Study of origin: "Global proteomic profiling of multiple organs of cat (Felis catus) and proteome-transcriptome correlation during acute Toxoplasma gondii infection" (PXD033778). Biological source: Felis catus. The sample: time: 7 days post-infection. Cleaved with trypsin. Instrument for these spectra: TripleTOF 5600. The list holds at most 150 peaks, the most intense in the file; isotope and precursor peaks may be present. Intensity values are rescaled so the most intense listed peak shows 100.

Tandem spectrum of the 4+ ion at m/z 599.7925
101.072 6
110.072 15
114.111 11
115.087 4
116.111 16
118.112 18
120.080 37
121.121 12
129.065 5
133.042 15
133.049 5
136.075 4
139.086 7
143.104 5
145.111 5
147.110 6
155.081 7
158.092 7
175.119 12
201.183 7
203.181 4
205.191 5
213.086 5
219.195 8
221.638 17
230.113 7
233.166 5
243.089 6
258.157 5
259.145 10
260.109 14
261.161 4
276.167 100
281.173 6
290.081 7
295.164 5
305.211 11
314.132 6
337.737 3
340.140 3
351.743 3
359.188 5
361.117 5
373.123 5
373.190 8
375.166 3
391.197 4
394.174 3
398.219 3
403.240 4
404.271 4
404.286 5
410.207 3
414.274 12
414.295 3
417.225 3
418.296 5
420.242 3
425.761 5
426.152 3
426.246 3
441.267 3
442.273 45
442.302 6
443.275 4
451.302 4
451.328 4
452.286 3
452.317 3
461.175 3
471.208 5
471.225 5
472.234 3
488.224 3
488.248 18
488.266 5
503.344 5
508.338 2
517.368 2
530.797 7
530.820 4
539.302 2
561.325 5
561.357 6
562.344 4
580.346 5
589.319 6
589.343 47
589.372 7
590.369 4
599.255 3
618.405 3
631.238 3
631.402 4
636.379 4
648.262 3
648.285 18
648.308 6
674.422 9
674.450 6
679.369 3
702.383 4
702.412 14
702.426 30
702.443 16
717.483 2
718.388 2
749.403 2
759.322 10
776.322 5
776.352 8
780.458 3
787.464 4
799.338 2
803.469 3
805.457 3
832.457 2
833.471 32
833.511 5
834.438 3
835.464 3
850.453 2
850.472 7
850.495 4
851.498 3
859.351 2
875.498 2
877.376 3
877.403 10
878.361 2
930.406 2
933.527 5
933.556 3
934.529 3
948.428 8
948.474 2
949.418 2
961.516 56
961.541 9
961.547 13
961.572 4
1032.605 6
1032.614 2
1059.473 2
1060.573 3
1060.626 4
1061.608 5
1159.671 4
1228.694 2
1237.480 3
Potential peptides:
  (+304.21)-HFIMQVVC(+57.02)EATQC(+57.02)PDTR: firm
Chemical formula: C94[13C]7H162N29[15N]O31S3; Monoisotopic mass: 2395.1390 Da; Bond coverage: 15 of 16; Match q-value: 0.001; From protein: Importin N-terminal domain-containing protein (KPNB1, A0ABI7XTL7); Residues: 216-232; Taxon: Felis catus; Order not shown by the fragments: C8-E9
Peak identities:
175.119  y1
276.167  y2
391.197  y3
488.248  y4
648.285  y5
776.322  y6
877.376  y7
948.428  y8
1237.480  y10
442.273  b1
221.638  b1 2+
589.343  b2
702.426  b3
833.471  b4
961.516  b5
1060.573  b6
530.797  b6 2+
1159.671  b7
580.346  b7 2+
158.092  y1-NH3
258.157  y2-H2O
259.145  y2-NH3
373.190  y3-H2O
471.225  y4-NH3
631.238  y5-NH3
759.322  y6-NH3
930.406  y8-H2O
1059.473  y9-H2O
414.274  a1
561.357  a2
674.422  a3
933.527  a5
1032.605  a6
213.086  PD internal
230.113  TQ internal
233.166  FI-CO internal
260.109  MQ internal
261.161  FI internal
290.081  C(+57.02)E internal
361.117  C(+57.02)EA internal
101.072  imm Q
110.072  imm H
305.211  cleaved tag
114.111  reporter
116.111  reporter
118.112  reporter
121.121  reporter
443.275  b1 isotope
934.529  a5 isotope